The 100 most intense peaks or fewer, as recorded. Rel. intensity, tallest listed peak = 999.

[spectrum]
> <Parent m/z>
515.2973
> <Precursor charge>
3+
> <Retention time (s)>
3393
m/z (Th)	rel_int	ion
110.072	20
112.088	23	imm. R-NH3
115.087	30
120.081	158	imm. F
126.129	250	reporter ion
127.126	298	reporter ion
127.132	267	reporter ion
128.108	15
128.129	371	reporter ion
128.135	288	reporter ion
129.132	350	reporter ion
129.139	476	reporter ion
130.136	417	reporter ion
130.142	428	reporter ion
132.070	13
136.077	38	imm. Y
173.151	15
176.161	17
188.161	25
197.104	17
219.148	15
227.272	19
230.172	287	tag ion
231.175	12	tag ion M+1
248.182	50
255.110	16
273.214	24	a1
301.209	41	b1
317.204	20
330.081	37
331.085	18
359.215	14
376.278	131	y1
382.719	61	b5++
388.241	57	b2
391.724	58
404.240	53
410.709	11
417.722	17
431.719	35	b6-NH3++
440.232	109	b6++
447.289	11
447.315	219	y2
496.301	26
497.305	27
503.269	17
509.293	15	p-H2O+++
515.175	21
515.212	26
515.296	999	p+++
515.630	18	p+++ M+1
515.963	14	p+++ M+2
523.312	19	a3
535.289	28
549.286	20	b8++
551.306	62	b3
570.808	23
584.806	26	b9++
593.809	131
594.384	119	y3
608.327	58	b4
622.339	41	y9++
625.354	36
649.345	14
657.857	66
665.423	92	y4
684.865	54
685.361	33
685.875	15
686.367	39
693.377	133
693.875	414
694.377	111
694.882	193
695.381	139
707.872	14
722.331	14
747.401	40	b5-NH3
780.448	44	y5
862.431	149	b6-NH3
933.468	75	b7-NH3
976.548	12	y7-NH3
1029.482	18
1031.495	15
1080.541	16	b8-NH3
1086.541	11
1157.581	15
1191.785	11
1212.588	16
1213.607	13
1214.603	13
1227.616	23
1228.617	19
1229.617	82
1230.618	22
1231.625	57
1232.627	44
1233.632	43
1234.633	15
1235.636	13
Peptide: (tmt)-ASYGRDAFAK(tmt)
Probability: 99%
Mods: a TMT 6/10/11-plex tag on the N-terminus and a TMT 6/10/11-plex tag on K10
Chemical formula: C64[13C]8H112N16[15N]2O19
Bond coverage: 9 of 9
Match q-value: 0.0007
Taxon: Homo sapiens
Neutral mass: 1542.870 Da
Specificity: one end was not made by the enzyme
Order not fixed by the main ion series: none

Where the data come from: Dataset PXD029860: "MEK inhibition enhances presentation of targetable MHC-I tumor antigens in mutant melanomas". The origin of the sample is Homo sapiens. Experimental condition: strain: SK-MEL-28; material: melanoma cells. Proteolysis: trypsin. Spectra from Orbitrap Exploris 480, fragmentation method HCD.